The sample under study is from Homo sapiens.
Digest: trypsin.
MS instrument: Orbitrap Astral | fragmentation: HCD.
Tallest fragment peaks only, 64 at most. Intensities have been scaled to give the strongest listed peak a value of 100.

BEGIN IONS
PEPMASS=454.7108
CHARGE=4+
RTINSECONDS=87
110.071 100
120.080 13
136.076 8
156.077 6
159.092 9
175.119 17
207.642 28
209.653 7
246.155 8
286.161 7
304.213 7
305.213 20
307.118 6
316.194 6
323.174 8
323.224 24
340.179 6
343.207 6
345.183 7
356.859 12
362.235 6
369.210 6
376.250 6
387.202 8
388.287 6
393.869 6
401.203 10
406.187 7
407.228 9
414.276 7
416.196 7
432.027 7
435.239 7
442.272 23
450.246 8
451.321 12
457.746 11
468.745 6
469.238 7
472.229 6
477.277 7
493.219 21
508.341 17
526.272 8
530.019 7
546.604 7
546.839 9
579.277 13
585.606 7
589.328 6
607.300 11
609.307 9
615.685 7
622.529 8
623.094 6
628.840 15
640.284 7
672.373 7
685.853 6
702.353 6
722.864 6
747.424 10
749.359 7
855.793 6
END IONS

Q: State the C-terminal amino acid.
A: It is arginine (R).

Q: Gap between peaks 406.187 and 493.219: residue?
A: Spacing 87.032 -> serine (S), residue mass 87.032.

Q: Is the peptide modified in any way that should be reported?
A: Yes, report a TMTpro tag on the N-terminus, carbamidomethylation on C6 and carbamidomethylation on C9.

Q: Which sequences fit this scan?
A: (tmtpro)-HWHHNC(cam)FSC(cam)AR (very strong, 99%)

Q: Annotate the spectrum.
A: imm. H = 110.071; b1 = 442.272; y4 = 493.219; tag ion = 305.213; y1 = 175.119; imm. F = 120.080; imm. W = 159.092; y2 = 246.155; y3 = 406.187; a1 = 414.276; y5 = 640.284

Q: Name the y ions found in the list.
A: y1, y2, y3, y4 and y5.